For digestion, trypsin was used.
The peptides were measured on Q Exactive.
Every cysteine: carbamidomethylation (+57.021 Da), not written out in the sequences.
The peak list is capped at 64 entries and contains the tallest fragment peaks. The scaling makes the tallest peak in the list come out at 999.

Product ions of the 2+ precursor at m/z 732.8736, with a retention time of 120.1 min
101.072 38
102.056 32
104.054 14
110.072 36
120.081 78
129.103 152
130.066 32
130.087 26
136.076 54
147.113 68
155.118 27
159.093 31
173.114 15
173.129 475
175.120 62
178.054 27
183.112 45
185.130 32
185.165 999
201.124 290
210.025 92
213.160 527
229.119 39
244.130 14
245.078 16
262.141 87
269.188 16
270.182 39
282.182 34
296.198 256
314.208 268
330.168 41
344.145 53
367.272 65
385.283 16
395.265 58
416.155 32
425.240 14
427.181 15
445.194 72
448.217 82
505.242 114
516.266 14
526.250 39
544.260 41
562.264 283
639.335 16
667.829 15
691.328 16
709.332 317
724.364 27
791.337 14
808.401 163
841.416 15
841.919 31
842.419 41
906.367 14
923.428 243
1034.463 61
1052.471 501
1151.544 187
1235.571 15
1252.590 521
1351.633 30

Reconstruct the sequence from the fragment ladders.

The neutral mass calculated from the precursor m/z 732.8736 and charge 2+ is 1463.733 Da.

y ladder as read from the C-terminus, with water plus a proton (19.018) as the base:
y1 147.113: +128.095 = K
y2 262.141: +115.028 = D
y3 448.217: +186.076 = W
y4 505.242: +57.025 = G
y5 562.264: +57.022 = G
y6 709.332: +147.068 = F
y7 808.401: +99.069 = V
y8 923.428: +115.027 = D
y9 1052.471: +129.043 = E
y10 1151.544: +99.073 = V
y11 1252.590: +101.046 = T
From the end of the y ladder to the whole peptide (MH+): 212.15 = a gap (could be L/I + V, in either order)

With a proton (1.007) as the starting point, the b ladder from the N-terminus reads:
b2 213.160: +212.153 = a gap (could be L/I + V, in either order)
b3 314.208: +101.048 = T

Putting the steps together: [212.153]TVEDVFGGWDK. This is not a full sequence.

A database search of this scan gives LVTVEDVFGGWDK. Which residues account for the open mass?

LV weighs 212.152, for the gap of 212.153.
Total: 1463.730 Da calculated, 1463.733 Da from the precursor.

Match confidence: 0.99
Assigned peaks:
| m/z | ion |
|---|---|
| 147.113 | y1 |
| 262.141 | y2 |
| 448.217 | y3 |
| 505.242 | y4 |
| 562.264 | y5 |
| 709.332 | y6 |
| 808.401 | y7 |
| 923.428 | y8 |
| 1052.471 | y9 |
| 1151.544 | y10 |
| 1252.590 | y11 |
| 213.160 | b2 |
| 314.208 | b3 |
| 129.103 | y1-18 |
| 130.087 | y1-17 |
| 244.130 | y2-18 |
| 691.328 | y6-18 |
| 1034.463 | y9-18 |
| 1235.571 | y11-17 |
| 296.198 | b3-18 |
| 395.265 | b4-18 |
| 639.335 | b6-18 |
| 185.165 | a2 |
| 724.364 | precursor-17^2+ |
| 173.129 | int VT-28 |
| 183.112 | int VT-18 |
| 201.124 | int VT |
| 229.119 | int VE |
| 245.078 | int ED |
| 330.168 | int TVE |
| 344.145 | int VED |
| 416.155 | int GGWD |
| 445.194 | int TVED |
| 102.056 | Imm-E |
| 120.081 | Imm-F |
| 159.093 | Imm-W |